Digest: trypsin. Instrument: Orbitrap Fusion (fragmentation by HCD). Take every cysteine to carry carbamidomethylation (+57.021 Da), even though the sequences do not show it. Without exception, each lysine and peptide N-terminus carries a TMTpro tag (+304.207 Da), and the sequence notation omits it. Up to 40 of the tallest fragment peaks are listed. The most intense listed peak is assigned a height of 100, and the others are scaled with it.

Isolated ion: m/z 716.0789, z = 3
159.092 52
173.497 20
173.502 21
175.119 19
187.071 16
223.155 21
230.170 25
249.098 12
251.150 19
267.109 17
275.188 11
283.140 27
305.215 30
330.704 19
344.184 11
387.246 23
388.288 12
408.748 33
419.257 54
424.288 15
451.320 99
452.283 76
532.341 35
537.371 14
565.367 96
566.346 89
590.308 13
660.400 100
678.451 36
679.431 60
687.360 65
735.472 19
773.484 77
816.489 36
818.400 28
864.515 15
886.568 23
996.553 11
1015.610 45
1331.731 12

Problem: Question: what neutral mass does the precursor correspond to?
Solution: Take the m/z, subtract 1.00728, multiply what remains by 3, and you get 2145.215 Da.

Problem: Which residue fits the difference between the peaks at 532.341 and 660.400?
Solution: Observed difference: 128.059. Matching residue: glutamine (Q). Residue mass: 128.059.

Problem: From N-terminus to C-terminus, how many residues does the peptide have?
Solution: Length: 12 residues.

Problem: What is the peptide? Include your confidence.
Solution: NIQIIEWEHLDK (secure, 99%)

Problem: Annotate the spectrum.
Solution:
- immonium W, 159.092
- int. HL-CO, 223.155
- int. EH-H2O, 249.098
- int. HL, 251.150
- int. EH, 267.109
- cleaved tag, 305.215
- y4^2, 408.748
- b1, 419.257
- y1, 451.320
- b2, 532.341
- y2, 566.346
- b3, 660.400
- y3, 679.431
- b4, 773.484
- y4, 816.489
- b5, 886.568
- b6, 1015.610

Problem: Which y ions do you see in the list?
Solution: y1, y2, y3 and y4.